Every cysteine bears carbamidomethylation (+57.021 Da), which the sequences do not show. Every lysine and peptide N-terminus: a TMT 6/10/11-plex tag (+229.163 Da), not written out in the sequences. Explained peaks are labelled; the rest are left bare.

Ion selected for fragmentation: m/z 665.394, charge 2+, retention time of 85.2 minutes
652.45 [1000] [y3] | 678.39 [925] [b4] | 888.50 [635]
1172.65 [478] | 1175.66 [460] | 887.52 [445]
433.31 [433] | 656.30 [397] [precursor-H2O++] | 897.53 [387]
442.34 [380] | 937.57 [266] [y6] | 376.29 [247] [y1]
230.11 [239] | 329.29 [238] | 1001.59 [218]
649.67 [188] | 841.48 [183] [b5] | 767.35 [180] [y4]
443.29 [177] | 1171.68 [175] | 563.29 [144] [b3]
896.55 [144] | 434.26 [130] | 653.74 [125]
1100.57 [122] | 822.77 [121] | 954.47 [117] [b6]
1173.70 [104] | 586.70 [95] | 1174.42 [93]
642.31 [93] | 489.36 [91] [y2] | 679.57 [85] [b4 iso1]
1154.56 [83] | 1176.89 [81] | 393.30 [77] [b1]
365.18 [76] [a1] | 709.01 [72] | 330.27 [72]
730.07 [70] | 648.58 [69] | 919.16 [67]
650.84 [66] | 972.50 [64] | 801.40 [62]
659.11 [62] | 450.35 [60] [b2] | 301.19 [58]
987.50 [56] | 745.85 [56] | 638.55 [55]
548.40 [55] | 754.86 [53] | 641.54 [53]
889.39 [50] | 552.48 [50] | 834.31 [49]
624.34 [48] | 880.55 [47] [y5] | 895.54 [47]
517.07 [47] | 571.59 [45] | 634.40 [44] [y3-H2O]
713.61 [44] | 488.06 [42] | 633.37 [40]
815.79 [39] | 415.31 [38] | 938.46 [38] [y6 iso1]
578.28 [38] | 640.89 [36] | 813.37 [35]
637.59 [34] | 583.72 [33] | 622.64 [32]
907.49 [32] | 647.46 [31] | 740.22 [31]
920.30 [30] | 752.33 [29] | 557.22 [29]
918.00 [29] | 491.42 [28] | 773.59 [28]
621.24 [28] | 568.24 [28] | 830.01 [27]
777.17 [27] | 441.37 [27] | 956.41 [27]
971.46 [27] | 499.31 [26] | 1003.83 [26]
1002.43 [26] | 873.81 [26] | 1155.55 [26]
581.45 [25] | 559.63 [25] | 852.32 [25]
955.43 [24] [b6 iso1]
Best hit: YGLDYLK, probability 0.99
PTMs: only the fixed ones | Calculated monoisotopic mass: 1328.7746 Da | Share of listed intensity explained: 33% | Bonds covered: 6 of 6 | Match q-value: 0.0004 | Source protein: FYVE, RhoGEF and PH domain-containing protein 6 (FGD6, Q6ZV73) | Protein positions: 1260-1266 | Precursor neutral mass: 1328.773 Da

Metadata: Biological source: Homo sapiens. Conditions of this sample: fraction: 17. Enzyme: trypsin. MS instrument: Orbitrap Fusion Lumos | fragmentation: CID. MS2 resolution: low (0.5 m/z tolerance).